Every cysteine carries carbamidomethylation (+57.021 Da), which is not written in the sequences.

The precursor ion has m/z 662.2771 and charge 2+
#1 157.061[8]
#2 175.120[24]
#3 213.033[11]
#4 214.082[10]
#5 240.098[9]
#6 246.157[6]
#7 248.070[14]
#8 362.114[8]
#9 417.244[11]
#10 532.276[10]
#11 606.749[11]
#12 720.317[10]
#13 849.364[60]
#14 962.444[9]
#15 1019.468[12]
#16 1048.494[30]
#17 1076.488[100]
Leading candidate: SCGGLSDDDIER 99%
Mods: only the fixed ones | Molecular formula: C50H82N16O24S | Calculated monoisotopic mass: 1322.5409 Da | Precursor error: -0.9 ppm | Protein: Chaperone, heat shock protein 70 (dnaK, B5YMV8) | Order taken from the database: S1-C2, S6-D8, I10-E11
Assigned peaks: y10 = 1076.488, y7 = 849.364, y1 = 175.120, b2 = 248.070, y9 = 1019.468, y3 = 417.244, y4 = 532.276, y8 = 962.444, b4 = 362.114

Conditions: Log-phase biomass pooled from duplicate cultures; SDS/HEPES lysis, DTT/iodoacetamide, magnetic bead (SP3-like) cleanup, overnight trypsin digestion; reverse-phase LC-MS/MS on a Q Exactive, technical triplicate injections, spectral counting. Sample details: organism: Thalassiosira pseudonana; strain: CCMP1335; material: whole cells; treatment: cobalt added (no zinc); time: log phase; medium: EDTA-buffered trace metal seawater medium. enzyme=trypsin. The peptides were measured on Q Exactive.